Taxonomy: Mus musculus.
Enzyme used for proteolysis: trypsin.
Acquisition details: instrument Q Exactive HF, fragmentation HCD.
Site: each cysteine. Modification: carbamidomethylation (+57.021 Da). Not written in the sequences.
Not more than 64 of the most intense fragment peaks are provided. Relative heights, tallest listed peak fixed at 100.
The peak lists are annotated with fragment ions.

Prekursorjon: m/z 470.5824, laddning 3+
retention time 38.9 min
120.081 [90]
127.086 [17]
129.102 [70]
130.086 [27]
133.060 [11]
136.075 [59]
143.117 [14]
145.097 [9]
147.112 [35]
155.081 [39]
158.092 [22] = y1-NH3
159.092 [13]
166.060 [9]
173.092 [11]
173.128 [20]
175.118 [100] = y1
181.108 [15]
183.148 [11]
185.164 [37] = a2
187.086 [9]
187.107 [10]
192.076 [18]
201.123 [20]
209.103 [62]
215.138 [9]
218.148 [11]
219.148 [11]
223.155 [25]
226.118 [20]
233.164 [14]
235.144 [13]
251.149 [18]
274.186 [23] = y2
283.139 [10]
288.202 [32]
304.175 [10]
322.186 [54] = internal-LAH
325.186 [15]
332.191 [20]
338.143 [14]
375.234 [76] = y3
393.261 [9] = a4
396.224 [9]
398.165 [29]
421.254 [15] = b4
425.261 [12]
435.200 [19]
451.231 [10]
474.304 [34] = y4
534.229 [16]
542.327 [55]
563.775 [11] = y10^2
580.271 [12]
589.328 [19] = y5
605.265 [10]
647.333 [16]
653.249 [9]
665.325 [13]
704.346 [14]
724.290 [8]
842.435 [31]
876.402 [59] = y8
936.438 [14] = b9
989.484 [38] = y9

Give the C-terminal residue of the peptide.
Residue: arginine (R).

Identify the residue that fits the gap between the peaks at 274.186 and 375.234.
It works out to 101.048, which fits threonine (T) (residue mass 101.048).

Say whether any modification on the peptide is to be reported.
Modifications to report: none.

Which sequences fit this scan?
VLAHIGDDDVTVR (0.99)